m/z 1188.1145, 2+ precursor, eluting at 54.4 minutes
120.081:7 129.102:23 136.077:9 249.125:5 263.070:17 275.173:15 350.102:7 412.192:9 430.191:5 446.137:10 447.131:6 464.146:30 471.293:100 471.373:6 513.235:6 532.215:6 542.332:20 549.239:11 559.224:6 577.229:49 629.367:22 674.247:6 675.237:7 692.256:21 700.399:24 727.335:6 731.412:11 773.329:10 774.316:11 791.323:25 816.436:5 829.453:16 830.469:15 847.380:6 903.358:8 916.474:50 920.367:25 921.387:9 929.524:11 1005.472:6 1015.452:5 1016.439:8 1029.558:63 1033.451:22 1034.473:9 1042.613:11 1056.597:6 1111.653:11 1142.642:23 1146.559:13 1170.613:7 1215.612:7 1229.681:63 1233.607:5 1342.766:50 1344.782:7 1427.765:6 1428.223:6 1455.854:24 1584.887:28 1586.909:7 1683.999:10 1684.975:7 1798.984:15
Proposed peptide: M(+15.99)DSNIDVEILSILSEASAPVGAK (prob. 0.99)
Modifications: oxidation on M1 | Formula: C101H171N25O38S | Monoisotopic mass: 2374.1938 Da | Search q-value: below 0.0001 | Protein: Global nitrogen regulator NrpR (nrpR, Q6LZL7) | Taxon: Methanococcus maripaludis | Order not fixed by the main ion series: M1-D2, S14-E15, P19-V20, G21-K23
Ion assignments: y1-H2O 129.102, b2 263.070, y3 275.173, b3 350.102, int(DSNI) 430.191, b4-H2O 446.137, b4 464.146, y5 471.293, y6 542.332, a5 549.239, b5-H2O 559.224, b5 577.229, y7 629.367, b6-H2O 674.247, b6-NH3 675.237, b6 692.256, y8 700.399, b7 791.323, y10 916.474, b8 920.367, b9-H2O 1015.452, y11 1029.558, b9 1033.451, y12 1142.642, y13 1229.681, y14 1342.766, y15 1455.854, y16 1584.887, y18 1798.984

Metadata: Species in the dataset: Nitratidesulfovibrio vulgaris str. Hildenborough and Methanococcus maripaludis S2. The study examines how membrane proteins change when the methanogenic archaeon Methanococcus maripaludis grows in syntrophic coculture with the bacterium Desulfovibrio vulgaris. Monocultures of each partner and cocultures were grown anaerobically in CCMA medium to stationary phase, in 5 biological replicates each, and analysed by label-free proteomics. Digestion enzyme: trypsin. Instrument: Orbitrap Exploris 480; fragmentation: HCD.